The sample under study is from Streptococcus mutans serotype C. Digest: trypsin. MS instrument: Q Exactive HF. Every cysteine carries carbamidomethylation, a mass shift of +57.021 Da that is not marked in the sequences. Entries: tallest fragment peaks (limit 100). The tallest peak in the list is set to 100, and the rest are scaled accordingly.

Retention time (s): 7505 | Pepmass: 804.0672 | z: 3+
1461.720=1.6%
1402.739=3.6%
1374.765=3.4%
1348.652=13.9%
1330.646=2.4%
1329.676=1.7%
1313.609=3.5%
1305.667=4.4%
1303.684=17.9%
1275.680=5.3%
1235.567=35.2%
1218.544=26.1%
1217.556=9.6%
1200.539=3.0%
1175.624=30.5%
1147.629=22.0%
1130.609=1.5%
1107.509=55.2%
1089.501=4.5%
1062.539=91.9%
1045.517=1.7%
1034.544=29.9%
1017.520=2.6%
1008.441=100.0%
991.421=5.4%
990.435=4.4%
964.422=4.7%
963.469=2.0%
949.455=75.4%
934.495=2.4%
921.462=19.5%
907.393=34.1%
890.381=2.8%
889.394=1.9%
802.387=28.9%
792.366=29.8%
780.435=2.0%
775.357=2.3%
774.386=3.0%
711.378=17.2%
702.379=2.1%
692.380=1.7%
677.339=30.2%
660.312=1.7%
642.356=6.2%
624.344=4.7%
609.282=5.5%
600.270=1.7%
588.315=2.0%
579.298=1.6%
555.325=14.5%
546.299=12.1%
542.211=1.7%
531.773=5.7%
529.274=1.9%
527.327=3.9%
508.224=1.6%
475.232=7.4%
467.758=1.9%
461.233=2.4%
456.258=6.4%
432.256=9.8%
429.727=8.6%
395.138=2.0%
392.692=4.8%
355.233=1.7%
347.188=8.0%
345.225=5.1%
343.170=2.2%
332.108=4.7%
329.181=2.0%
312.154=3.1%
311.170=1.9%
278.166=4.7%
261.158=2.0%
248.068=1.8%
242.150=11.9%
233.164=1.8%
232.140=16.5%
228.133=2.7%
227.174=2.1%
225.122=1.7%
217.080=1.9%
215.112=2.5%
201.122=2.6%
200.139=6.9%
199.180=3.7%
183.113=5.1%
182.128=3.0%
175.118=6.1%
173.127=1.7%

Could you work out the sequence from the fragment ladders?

Precursor neutral mass is 2409.180 Da (m/z 804.0672, charge state 3+).

y ladder, starting at 19.018 for water plus a proton, read from the C-terminus:
y1 175.118: +156.100 = R
y2 232.140: +57.022 = G
y3 345.225: +113.085 = L/I
y4 432.256: +87.031 = S
y5 546.299: +114.043 = N
y6 677.339: +131.040 = M
y7 792.366: +115.027 = D
y8 907.393: +115.027 = D
y9 1008.441: +101.048 = T
y10 1107.509: +99.068 = V
y11 1235.567: +128.058 = Q
y12 1348.652: +113.085 = L/I
MH+ exceeds the last y ion by 1061.54, corresponding to an unassigned stretch

b ladder, starting at 1.007 for a proton, read from the N-terminus:
b ion 343.170: +342.163 = possibly R + W
b ion 456.258: +113.088 = L/I
b ion 555.325: +99.067 = V
b ion 642.356: +87.031 = S
b ion 802.387: +160.031 = C(+57.02)
b ion 949.455: +147.068 = F
b ion 1062.539: +113.084 = L/I
b ion 1175.624: +113.085 = L/I
b ion 1303.684: +128.060 = Q
b ion 1402.739: +99.055 = V

Together the steps give [gap 342.163]LVSCFLLQVTDDMNSLGR, with each open stretch written as its mass. Each L may be isoleucine.

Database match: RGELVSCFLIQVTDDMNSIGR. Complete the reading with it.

RGE weighs 342.165, for the gap of 342.163.
Whole peptide: calculated 2409.178 Da, measured 2409.180.

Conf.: secure
Explained peaks: y1 at 175.118, y2 at 232.140, y3 at 345.225, y4 at 432.256, y5 at 546.299, y6 at 677.339, y7 at 792.366, y8 at 907.393, y9 at 1008.441, y10 at 1107.509, y11 at 1235.567, y12 at 1348.652, b3 at 343.170, b4 at 456.258, b5 at 555.325, b5 2+ at 278.166, b6 at 642.356, b7 at 802.387, b8 at 949.455, b8 2+ at 475.232, b9 at 1062.539, b9 2+ at 531.773, b10 at 1175.624, b10 2+ at 588.315, b11 at 1303.684, b12 at 1402.739, y2-NH3 at 215.112, y5-NH3 at 529.274, y6-NH3 at 660.312, y9-H2O at 990.435, y9-NH3 at 991.421, y10-H2O at 1089.501, y11-H2O at 1217.556, y11-NH3 at 1218.544, y11-H2O 2+ at 609.282, y12-H2O at 1330.646, b6-H2O at 624.344, b7-H2O 2+ at 392.692, b9-NH3 at 1045.517, a5 at 527.327, a8 at 921.462, a9 at 1034.544, a10 at 1147.629, a11 at 1275.680, internal VT-CO at 173.127, internal VT-H2O at 183.113, internal LI-CO at 199.180, internal QV-CO at 200.139, internal VT at 201.122, internal TD at 217.080, internal LI at 227.174, internal QV at 228.133, internal FL-CO at 233.164, internal IQ at 242.150, internal SC at 248.068, internal FL at 261.158, internal QVT-H2O at 311.170, internal QVT at 329.181, internal TDD at 332.108, internal LIQ at 355.233, internal SCF at 395.138, internal SCFL at 508.224